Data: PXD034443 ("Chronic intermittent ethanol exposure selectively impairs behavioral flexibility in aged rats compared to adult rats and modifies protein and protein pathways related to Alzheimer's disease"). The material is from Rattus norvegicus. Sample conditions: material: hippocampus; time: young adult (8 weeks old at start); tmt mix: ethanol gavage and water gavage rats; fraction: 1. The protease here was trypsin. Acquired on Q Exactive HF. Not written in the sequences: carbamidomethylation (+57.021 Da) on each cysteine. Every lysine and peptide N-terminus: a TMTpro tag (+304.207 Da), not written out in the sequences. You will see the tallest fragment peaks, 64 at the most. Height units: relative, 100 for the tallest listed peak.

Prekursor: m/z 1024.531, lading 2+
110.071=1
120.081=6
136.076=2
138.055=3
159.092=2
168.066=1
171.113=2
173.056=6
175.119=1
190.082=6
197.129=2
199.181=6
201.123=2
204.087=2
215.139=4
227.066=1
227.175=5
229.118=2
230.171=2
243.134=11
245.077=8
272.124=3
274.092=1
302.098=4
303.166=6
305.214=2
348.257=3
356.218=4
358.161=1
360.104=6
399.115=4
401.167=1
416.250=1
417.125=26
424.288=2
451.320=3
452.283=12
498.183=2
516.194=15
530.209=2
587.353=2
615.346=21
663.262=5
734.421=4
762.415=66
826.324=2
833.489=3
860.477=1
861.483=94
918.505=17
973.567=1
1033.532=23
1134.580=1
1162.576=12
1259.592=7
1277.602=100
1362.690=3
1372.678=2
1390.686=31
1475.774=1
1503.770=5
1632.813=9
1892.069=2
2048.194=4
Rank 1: FYFVGDEDLLEIIGN
How sure: confident
Modified residues: only the fixed ones
Molecular formula: C90[13C]7H143N17[15N]2O29
Calculated mass: 2047.0475 Da
Intensity explained: 90%
Bonds covered: 13 of 14
Measured neutral mass: 2047.047 Da
Order not shown by the fragments: G14-N15
Peak labels:
m/z 190.082: y(2)
m/z 303.166: y(3)
m/z 416.250: y(4)
m/z 452.283: b(1)
m/z 615.346: b(2)
m/z 762.415: b(3)
m/z 861.483: b(4)
m/z 918.505: b(5)
m/z 1033.532: b(6)
m/z 1162.576: b(7)
m/z 1277.602: b(8)
m/z 1390.686: b(9)
m/z 1503.770: b(10)
m/z 1632.813: b(11)
m/z 173.056: y(2)-NH3
m/z 1259.592: b(8)-H2O
m/z 1372.678: b(9)-H2O
m/z 424.288: a(1)
m/z 587.353: a(2)
m/z 734.421: a(3)
m/z 833.489: a(4)
m/z 1134.580: a(7)
m/z 1362.690: a(9)
m/z 1475.774: a(10)
m/z 171.113: internal IG
m/z 199.181: internal LL-CO
m/z 201.123: internal DL-CO
m/z 215.139: internal LE-CO
m/z 227.066: internal DE-H2O
m/z 227.175: internal LL
m/z 229.118: internal DL
m/z 243.134: internal LE
m/z 245.077: internal DE
m/z 272.124: internal VGD
m/z 302.098: internal GDE
m/z 356.218: internal LLE
m/z 358.161: internal EDL
m/z 360.104: internal DED
m/z 401.167: internal VGDE
m/z 417.125: internal GDED
m/z 120.081: Imm-F
m/z 136.076: Imm-Y
m/z 305.214: intact tag